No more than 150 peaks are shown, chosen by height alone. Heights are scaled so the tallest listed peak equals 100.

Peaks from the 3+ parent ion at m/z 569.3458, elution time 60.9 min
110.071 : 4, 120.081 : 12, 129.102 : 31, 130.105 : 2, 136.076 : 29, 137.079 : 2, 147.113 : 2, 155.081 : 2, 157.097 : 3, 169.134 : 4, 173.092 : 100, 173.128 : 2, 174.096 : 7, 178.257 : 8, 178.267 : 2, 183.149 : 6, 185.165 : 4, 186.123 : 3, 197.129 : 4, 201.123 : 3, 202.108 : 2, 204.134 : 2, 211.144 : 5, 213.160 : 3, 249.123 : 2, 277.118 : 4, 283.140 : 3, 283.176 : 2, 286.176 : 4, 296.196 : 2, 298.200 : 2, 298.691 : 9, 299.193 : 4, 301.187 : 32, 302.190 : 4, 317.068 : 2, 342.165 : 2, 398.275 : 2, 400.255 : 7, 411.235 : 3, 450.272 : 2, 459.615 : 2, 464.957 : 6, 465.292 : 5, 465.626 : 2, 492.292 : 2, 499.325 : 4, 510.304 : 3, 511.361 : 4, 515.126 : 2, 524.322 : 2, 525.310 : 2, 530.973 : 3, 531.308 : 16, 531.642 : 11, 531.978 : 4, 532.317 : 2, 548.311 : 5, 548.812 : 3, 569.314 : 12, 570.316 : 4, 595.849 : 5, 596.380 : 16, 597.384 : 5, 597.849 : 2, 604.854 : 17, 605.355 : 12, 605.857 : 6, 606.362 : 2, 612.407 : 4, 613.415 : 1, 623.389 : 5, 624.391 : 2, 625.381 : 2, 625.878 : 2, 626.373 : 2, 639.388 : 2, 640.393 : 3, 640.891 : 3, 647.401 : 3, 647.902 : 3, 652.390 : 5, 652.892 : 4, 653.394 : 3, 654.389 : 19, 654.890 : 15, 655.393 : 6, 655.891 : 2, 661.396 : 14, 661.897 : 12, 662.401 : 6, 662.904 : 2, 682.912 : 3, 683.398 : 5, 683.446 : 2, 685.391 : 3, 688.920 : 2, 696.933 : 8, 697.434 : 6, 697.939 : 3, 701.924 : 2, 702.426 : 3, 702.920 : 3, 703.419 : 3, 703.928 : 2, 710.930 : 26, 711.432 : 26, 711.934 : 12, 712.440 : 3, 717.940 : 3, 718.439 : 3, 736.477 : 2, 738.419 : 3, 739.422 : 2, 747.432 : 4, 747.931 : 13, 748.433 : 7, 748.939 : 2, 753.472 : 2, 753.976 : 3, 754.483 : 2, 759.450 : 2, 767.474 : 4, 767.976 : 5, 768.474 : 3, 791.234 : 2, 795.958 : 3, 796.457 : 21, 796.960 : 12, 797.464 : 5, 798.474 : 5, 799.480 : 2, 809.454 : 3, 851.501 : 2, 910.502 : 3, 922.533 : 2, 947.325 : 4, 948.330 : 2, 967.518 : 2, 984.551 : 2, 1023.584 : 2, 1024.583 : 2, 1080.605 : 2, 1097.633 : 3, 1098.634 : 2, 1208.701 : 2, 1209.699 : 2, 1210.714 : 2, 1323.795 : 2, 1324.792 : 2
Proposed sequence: IPGGAKVIDATGKLVIPG 0.99
Chemical formula: C78H136N20O22; Error: +1.0 ppm; Intensity explained: 39%; Bond coverage: 12 of 17; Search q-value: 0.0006; Source protein: Dihydropyrimidinase-related protein 5 (DPYSL5, Q9BPU6); Protein's organism: Homo sapiens
Fragment ions: y2-H2O at 155.081; y2 at 173.092; y2 13C at 174.096; a2 at 183.149; b2 at 211.144; internal-PGGA at 283.140; y3 at 286.176; internal-GKLV at 398.275; internal-TGKL at 400.255; internal-PGGAK at 411.235; internal-PGGAKV at 510.304; b6 at 524.322; b13-H2O++ at 595.849; b13++ at 604.854; b13++ 13C at 605.355; b13++ 13C2 at 605.857; b13++ 13C3 at 606.362; b7 at 623.389; b7 13C at 624.391; b14-H2O++ at 652.390; b14-H2O++ 13C at 652.892; b14-H2O++ 13C2 at 653.394; b14++ at 661.396; b14++ 13C at 661.897; b14++ 13C2 at 662.401; b14++ 13C3 at 662.904; y14-NH3++ at 682.912; y7 at 683.446; b15-H2O++ at 701.924; b15-H2O++ 13C at 702.426; b15++ at 710.930; b15++ 13C at 711.432; b15++ 13C2 at 711.934; b15++ 13C3 at 712.440; b8 at 736.477; b16++ at 767.474; b16++ 13C at 767.976; b16++ 13C2 at 768.474; b9 at 851.501; b10 at 922.533; b11 at 1023.584; b11 13C at 1024.583; b12 at 1080.605; b13 at 1208.701; b13 13C at 1209.699

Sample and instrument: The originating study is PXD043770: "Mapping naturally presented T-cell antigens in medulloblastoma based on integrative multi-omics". Organism(s): Homo sapiens. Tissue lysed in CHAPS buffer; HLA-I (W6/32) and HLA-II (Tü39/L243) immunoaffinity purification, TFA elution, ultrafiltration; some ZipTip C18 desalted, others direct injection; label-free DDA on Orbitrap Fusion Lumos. Recorded for this sample: material: brain tumor tissue; clinical group: medulloblastoma; extract: HLA class II immunoprecipitation (Tü39 and L243). Measurement was carried out with no protease digestion. Instrument: Orbitrap Fusion Lumos (fragmentation by HCD).